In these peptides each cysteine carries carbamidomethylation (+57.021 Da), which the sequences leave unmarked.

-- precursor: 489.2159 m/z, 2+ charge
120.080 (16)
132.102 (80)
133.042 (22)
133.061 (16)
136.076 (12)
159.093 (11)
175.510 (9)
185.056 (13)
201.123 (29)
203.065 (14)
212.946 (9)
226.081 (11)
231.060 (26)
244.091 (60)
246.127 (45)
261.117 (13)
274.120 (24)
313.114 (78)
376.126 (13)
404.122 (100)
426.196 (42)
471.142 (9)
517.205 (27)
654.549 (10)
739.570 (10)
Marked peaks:
* 132.102 = y1 +I
* 244.091 = b2 +DQ
* 404.122 = b3 +C
* 517.205 = b4 +I
* 226.081 = b2-H2O
* 376.126 = a3
* 203.065 = int(DD-CO)
* 231.060 = int(DD)
* 246.127 = int(CI-CO)
* 274.120 = int(CI)
* 133.042 = imm. C(cam)
Sequence: DQCIVDDI (95%)
Modifications: only the fixed ones | Monoisotopic mass: 976.4172 Da | Mass error: +0.1 ppm | Explained intensity: 60% | Source protein: Fibronectin (FN1, P02751) | Residues: 516-523 | Protein's organism: Homo sapiens | Measured neutral mass: 976.417 Da

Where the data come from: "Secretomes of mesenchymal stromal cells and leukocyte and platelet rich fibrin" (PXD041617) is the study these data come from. The sample is from Homo sapiens. Sample conditions: material: L-PRF conditioned medium; extract: conditioned medium, 3 kDa ultrafiltration. Proteins were cut into peptides with trypsin. The fragmentation method was HCD, and the measurements were made on LTQ Orbitrap Elite.